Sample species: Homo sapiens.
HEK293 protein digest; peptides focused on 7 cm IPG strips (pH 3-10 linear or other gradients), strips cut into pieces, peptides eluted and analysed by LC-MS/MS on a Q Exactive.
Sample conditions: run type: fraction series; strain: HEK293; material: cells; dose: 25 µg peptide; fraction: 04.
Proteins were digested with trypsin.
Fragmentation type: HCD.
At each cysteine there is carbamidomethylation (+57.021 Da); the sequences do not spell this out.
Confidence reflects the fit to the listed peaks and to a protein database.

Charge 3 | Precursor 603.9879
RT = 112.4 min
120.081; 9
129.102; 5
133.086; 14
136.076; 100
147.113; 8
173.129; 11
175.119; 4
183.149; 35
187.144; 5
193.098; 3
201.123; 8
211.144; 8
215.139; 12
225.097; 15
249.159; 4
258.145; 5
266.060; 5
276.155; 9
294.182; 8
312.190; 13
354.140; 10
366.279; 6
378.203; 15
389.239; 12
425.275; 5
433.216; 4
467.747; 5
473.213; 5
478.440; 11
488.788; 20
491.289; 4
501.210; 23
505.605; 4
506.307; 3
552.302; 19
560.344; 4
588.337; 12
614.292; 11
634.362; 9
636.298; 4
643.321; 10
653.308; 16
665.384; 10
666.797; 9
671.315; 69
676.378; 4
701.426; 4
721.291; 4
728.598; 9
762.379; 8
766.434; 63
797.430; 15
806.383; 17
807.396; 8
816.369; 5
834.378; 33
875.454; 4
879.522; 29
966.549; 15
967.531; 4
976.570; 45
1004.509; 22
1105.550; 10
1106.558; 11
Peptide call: HSQ(+0.98)FIGYPITLYLEK 0.50; or HSQ(+0.98)FLGYPITLYLEK 0.50
The sequence fits with Ile and with Leu.
Observed mass: 1808.942 Da
Peak identities (first sequence): 147.113 [y1], 276.155 [y2], 389.239 [y3], 552.302 [y4], 665.384 [y5], 766.434 [y6], 879.522 [y7], 976.570 [y8], 488.788 [y8^2], 225.097 [b2], 354.140 [b3], 501.210 [b4], 614.292 [b5], 671.315 [b6], 834.378 [b7], 129.102 [y1-H2O], 258.145 [y2-H2O], 653.308 [b6-H2O], 816.369 [b7-H2O], 473.213 [a4], 643.321 [a6], 806.383 [a7], 183.149 [internal-PI-CO], 187.144 [internal-IT-CO], 211.144 [internal-PI], 215.139 [internal-IT], 294.182 [internal-PIT-H2O], 312.190 [internal-PIT], 378.203 [internal-TLY], 425.275 [internal-PITL], 491.289 [internal-ITLY], 588.337 [internal-PITLY], 701.426 [internal-PITLYL], 120.081 [imm F], 136.076 [imm Y]